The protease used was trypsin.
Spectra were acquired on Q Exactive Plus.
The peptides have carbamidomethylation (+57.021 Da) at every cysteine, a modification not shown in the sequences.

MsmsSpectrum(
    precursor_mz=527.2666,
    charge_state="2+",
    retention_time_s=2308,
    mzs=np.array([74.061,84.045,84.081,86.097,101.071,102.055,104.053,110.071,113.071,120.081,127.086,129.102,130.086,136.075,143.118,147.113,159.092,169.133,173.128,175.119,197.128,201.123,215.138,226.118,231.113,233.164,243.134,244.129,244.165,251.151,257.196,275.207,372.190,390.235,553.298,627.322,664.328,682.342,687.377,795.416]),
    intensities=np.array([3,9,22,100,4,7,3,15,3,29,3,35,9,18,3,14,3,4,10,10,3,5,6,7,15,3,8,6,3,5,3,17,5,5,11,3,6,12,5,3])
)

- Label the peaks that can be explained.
  y1 = 147.113, y2 = 275.207, y3 = 390.235, y4 = 553.298, y5 = 682.342, y6 = 795.416, b3 = 372.190, y1-H2O = 129.102, y1-NH3 = 130.086, y2-H2O = 257.196, y5-H2O = 664.328, a1 = 84.045, a2 = 231.113, int. LE-CO = 215.138, int. LE = 243.134, int. DK = 244.129, immonium K-NH3 = 84.081, immonium L/I = 86.097, immonium Q = 101.071, immonium E = 102.055, immonium F = 120.081, immonium Y = 136.075

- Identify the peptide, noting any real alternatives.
    (pyro)-QFLEYDKK (firm, 99%)

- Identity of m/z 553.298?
  m/z 553.298 is labelled y4, which refers to the last 4 residues (YDKK), charge 1+.

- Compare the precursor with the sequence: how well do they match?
  Theory gives m/z 527.2662; the error is then +0.7 ppm.